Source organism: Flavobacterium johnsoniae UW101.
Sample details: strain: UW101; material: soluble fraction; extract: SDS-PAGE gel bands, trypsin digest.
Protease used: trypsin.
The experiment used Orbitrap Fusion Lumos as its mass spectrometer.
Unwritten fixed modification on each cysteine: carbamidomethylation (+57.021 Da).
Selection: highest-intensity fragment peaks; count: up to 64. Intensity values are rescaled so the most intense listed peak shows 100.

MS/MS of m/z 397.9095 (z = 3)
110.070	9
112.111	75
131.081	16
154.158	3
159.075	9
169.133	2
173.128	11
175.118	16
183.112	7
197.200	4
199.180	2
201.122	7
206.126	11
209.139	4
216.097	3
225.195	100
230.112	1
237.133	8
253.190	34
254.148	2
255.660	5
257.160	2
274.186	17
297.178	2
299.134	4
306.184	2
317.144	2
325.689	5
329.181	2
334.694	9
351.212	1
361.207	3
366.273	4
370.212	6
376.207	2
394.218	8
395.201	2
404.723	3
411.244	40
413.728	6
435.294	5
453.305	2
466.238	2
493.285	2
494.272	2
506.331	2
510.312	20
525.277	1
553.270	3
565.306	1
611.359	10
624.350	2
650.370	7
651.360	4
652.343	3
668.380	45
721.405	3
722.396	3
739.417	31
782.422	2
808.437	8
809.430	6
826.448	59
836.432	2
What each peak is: 225.195: a2+, 112.111: a1+, 826.448: y8+, 668.380: y6+, 411.244: y3+, 253.190: b2+, 739.417: y7+, 510.312: y4+, 274.186: y2+, 131.081: int SA-CO, 175.118: y1+, 173.128: int IS-CO, 206.126: y3++, 611.359: y5+, 110.070: immonium H, 159.075: int SA, 334.694: y6++, 808.437: y8-H2O+, 394.218: y3-NH3+, 237.133: int VH, 201.122: int IS, 183.112: int IS-H2O, 650.370: y6-H2O+, 370.212: y7++, 413.728: y8++, 255.660: y4++, 325.689: y6-H2O++, 435.294: b4-H2O+, 366.273: b3+, 651.360: y6-NH3+, 209.139: int VH-CO, 722.396: y7-NH3+, 721.405: y7-H2O+, 404.723: y8-H2O++, 361.207: y7-H2O++, 216.097: int SAG, 306.184: y5++, 453.305: b4+, 257.160: y2-NH3+, 317.144: int SAGT, 395.201: int GTVH, 506.331: b5-H2O+, 297.178: y5-H2O++, 493.285: y4-NH3+, 329.181: int ISAG, 230.112: int AGT
Putative peptide: [Delta:H(2)C(2)]-LLISAGTVHVR (0.90)
PTMs: an acetaldehyde adduct on the N-terminus
Mass error: -5.8 ppm
Bond coverage: 9 of 10
Protein's organism: Flavobacterium johnsoniae
Precursor neutral mass: 1190.707 Da
Order not fixed by the main ion series: L1-L2